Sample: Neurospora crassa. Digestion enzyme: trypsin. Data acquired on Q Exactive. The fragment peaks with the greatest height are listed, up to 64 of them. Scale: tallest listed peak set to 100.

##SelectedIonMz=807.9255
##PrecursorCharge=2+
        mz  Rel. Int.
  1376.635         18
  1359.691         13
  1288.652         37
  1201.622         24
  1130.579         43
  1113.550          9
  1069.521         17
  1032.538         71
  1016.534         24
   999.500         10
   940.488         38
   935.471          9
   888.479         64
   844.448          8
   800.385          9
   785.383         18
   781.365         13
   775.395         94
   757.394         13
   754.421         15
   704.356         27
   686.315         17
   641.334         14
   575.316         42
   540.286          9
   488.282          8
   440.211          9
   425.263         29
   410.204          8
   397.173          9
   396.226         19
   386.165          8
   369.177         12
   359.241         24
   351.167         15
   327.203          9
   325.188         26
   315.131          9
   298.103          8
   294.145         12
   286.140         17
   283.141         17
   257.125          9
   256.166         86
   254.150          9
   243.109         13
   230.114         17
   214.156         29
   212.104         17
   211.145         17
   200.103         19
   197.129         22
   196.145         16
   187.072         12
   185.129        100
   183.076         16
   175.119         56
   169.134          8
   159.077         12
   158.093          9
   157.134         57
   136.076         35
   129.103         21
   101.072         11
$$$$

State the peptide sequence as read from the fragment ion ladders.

The 2+ precursor ion, m/z 807.9255, has neutral mass 1613.836 Da.

y-ion ladder, read starting at the C-terminus, from H2O plus a proton (19.018):
y1 175.119: +156.101 = R
y3 359.241: +184.122 = a gap that could be A + L/I
y4 488.282: +129.041 = E
y5 575.316: +87.034 = S
y6 704.356: +129.040 = E
y7 775.395: +71.039 = A
y8 888.479: +113.084 = L/I
y9 1016.534: +128.055 = Q
y10 1130.579: +114.045 = N
y11 1201.622: +71.043 = A
y12 1288.652: +87.030 = S
y13 1359.691: +71.039 = A
MH+ exceeds the last y ion by 255.15, corresponding to a gap that could be R + V

b series, read from the N-terminus, beginning at a proton (1.007):
b2 185.129: +184.122 = a gap that could be A + L/I
b3 256.166: +71.037 = A
b4 327.203: +71.037 = A

Sequence with mass gaps: (184.122 Da)AASANQLAESE(184.122 Da)R. Leu and Ile weigh the same, so both are written L.

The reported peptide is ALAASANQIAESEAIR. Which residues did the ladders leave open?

Gap 184.122 -> AL (184.121)
Gap 184.122 -> AI (184.121)
Peptide mass: 1613.837 Da (calculated).

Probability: 0.99
What each peak is: 175.12 -> y1; 359.24 -> y3; 488.28 -> y4; 575.32 -> y5; 704.36 -> y6; 775.40 -> y7; 888.48 -> y8; 1016.53 -> y9; 1130.58 -> y10; 1201.62 -> y11; 1288.65 -> y12; 1359.69 -> y13; 185.13 -> b2; 256.17 -> b3; 327.20 -> b4; 158.09 -> y1-NH3; 1113.55 -> y10-NH3; 396.23 -> b5-H2O; 157.13 -> a2; 159.08 -> AS internal; 212.10 -> AAS-H2O internal; 230.11 -> AAS internal; 243.11 -> NQ internal; 101.07 -> imm(Q)